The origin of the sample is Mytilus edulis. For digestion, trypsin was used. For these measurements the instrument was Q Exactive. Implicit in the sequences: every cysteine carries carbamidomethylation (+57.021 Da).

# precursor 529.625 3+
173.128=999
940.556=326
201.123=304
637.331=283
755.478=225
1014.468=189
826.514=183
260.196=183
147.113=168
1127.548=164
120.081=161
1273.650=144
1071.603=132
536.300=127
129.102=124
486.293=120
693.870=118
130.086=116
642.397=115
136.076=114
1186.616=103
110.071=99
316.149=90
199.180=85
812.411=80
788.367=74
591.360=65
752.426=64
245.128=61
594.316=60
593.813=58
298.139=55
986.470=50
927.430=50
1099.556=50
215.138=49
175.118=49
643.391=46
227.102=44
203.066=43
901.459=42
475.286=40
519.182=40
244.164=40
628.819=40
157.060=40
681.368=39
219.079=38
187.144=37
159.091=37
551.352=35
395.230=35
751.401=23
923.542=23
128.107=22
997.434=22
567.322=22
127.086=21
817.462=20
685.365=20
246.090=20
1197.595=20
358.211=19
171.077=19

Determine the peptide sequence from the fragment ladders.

Neutral precursor mass: 1585.853 Da, from m/z 529.625 at charge 3+.

For the y series, read from the C-terminus and start from water plus a proton (19.018):
y1 147.113: +128.095 = K
y2 260.196: +113.083 = L/I
y4 486.293: +226.097 = perhaps E + P (order unknown)
y5 642.397: +156.104 = R
y6 755.478: +113.081 = L/I
y7 826.514: +71.036 = A
y8 940.556: +114.042 = N
y9 1071.603: +131.047 = M
y10 1186.616: +115.013 = D
y11 1273.650: +87.034 = S
MH+ exceeds the last y ion by 313.21, corresponding to a gap of unknown composition

Reading, N- to C-terminus: <313.21>SDMNALR<226.097>LK (unresolved stretches are given as masses). L = Leu or Ile.

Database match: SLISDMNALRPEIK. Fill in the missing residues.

313.21 = SLI (calculated 313.200)
226.097 = PE (calculated 226.095)
Peptide mass: 1585.850 Da (calculated).

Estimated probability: 99%
Ions assigned:
m/z 129.102: y1-H2O
m/z 130.086: y1-NH3
m/z 147.113: y1
m/z 173.128: a2
m/z 201.123: b2
m/z 203.066: int. SD
m/z 227.102: int. PE
m/z 246.090: int. MN
m/z 260.196: y2
m/z 298.139: int. ISD-H2O
m/z 316.149: int. ISD
m/z 486.293: y4
m/z 536.300: y9++
m/z 593.813: y10++
m/z 594.316: y10++ 13C
m/z 628.819: y11-NH3++
m/z 637.331: y11++
m/z 642.397: y5
m/z 685.365: y12-NH3++
m/z 693.870: y12++
m/z 755.478: y6
m/z 826.514: y7
m/z 923.542: y8-NH3
m/z 940.556: y8
m/z 1071.603: y9
m/z 1186.616: y10
m/z 1273.650: y11